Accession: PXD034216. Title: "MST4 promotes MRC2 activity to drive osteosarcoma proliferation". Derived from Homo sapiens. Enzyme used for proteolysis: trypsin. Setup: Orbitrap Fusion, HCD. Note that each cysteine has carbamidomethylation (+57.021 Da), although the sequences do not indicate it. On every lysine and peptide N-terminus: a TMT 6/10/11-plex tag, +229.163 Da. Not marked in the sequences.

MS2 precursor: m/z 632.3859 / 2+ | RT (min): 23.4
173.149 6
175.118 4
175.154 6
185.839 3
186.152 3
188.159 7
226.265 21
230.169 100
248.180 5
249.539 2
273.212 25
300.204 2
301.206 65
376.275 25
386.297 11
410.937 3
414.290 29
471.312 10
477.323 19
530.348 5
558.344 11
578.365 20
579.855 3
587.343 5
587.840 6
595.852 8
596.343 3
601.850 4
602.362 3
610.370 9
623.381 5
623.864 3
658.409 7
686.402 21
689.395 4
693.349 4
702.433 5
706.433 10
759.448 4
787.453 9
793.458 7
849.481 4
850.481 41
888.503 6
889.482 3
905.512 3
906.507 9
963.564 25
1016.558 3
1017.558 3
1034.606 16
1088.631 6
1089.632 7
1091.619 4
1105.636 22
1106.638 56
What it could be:
  AIGSQTTK (99%)
Modified residues: only the fixed ones
Molecular formula: C49[13C]8H100N12[15N]2O17
Calculated mass: 1262.7600 Da
Mass error: -2.2 ppm
Explained intensity: 64%
Backbone bonds with an ion: 7 of 7
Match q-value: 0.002
Precursor neutral mass: 1262.757 Da
Cleavage: one end was not made by the enzyme
Stretches of unproven order: none
Peaks accounted for:
173.149 6 ?
175.118 4 ?
175.154 6 ?
185.839 3 ?
186.152 3 ?
188.159 7 ?
226.265 21 ?
230.169 100 whole tag
248.180 5 ?
249.539 2 ?
273.212 25 a_1
300.204 2 ?
301.206 65 b_1
376.275 25 y_1
386.297 11 a_2
410.937 3 ?
414.290 29 b_2
471.312 10 b_3
477.323 19 y_2
530.348 5 a_4
558.344 11 b_4
578.365 20 y_3
579.855 3 ?
587.343 5 ?
587.840 6 ?
595.852 8 ?
596.343 3 ?
601.850 4 ?
602.362 3 ?
610.370 9 ?
623.381 5 prec-18^2+
623.864 3 ?
658.409 7 a_5
686.402 21 b_5
689.395 4 y_4-17
693.349 4 ?
702.433 5 ?
706.433 10 y_4
759.448 4 ?
787.453 9 b_6
793.458 7 y_5
849.481 4 ?
850.481 41 y_6
888.503 6 b_7
889.482 3 ?
905.512 3 ?
906.507 9 ?
963.564 25 y_7
1016.558 3 ?
1017.558 3 ?
1034.606 16 ?
1088.631 6 ?
1089.632 7 ?
1091.619 4 ?
1105.636 22 ?
1106.638 56 ?